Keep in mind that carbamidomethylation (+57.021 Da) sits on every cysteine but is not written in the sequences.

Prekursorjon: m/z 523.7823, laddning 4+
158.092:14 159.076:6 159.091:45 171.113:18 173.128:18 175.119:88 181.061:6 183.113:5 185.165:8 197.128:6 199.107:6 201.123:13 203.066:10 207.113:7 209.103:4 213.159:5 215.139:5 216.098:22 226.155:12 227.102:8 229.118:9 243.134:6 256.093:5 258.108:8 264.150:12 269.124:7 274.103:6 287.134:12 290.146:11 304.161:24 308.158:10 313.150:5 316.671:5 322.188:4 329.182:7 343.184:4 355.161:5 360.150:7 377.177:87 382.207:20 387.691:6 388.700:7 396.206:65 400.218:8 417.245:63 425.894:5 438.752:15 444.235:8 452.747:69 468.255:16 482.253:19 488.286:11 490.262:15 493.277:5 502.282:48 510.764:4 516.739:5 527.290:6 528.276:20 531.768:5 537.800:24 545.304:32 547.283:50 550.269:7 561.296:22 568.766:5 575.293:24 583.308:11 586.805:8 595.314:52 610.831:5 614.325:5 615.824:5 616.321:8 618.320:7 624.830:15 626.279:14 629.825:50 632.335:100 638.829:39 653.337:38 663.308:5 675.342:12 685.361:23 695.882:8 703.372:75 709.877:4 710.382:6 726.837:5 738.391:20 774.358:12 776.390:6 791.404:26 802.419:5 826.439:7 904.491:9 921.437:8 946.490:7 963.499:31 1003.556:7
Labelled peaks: 175.119 y(1) +R; 304.161 y(2) +E; 417.245 y(3) +L; 545.304 y(4) +Q; 632.335 y(5) +S; 316.671 y(5)++; 703.372 y(6) +A; 226.155 b(2) +KP; 583.308 b(5) +ELD; 791.404 b(7) +AH; 396.206 b(7)++; 904.491 b(8) +L; 452.747 b(8)++; 1003.556 b(9) +V; 502.282 b(9)++; 537.800 b(10)++ +A; 595.314 b(11)++ +D; 638.829 b(12)++ +S; 158.092 y(1)-NH3; 287.134 y(2)-NH3; 400.218 y(3)-NH3; 527.290 y(4)-H2O; 528.276 y(4)-NH3; 264.150 y(4)-H2O++; 614.325 y(5)-H2O; 308.158 y(5)-NH3++; 685.361 y(6)-H2O; 343.184 y(6)-H2O++; 387.691 b(7)-NH3++; 444.235 b(8)-NH3++; 493.277 b(9)-H2O++; 586.805 b(11)-NH3++; 629.825 b(12)-H2O++; 159.076 AS internal; 171.113 VA internal; 173.128 SI-CO internal; 183.113 SI-H2O internal; 185.165 LV-CO internal; 199.107 PE-CO internal; 201.123 SI internal; 203.066 DS internal; 209.103 AH internal; 213.159 LV internal; 215.139 EL-CO internal; 216.098 SQ internal; 227.102 PE internal; 243.134 EL internal; 256.093 ADS-H2O internal; 274.103 ADS internal; 322.188 AHL internal; 329.182 SQL internal; 663.308 PELDAH internal
Peptide call: KPELDAHLVADSIASQLER, 99%
Monoisotopic mass: 2091.0960 Da; Error: +1.9 ppm; Cleavages seen: 14 of 18; Source protein: Small ribosomal subunit protein uS3 (rpsC, B6EPT1); Measured neutral mass: 2091.100 Da
Probably co-isolated: LDLDRVNHWVGLGAGLSDR [z=4] - 229.118 b(2); 290.146 y(2); 377.177 y(3); 490.262 y(4); 547.283 y(5); 618.320 y(6); 675.342 y(7); 826.439 b(7); 963.499 b(8)

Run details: Sampled organism(s): Aliivibrio salmonicida LFI1238. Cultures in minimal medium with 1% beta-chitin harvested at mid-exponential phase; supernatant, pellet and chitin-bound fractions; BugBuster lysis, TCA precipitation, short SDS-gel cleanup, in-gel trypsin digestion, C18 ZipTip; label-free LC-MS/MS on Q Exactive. Recorded for this sample: strain: LFI1238; medium: minimal medium with 1% beta-chitin as sole carbon source; time: mid-exponential phase. Digestion: trypsin. Mass spectrometer Q Exactive, fragmentation HCD.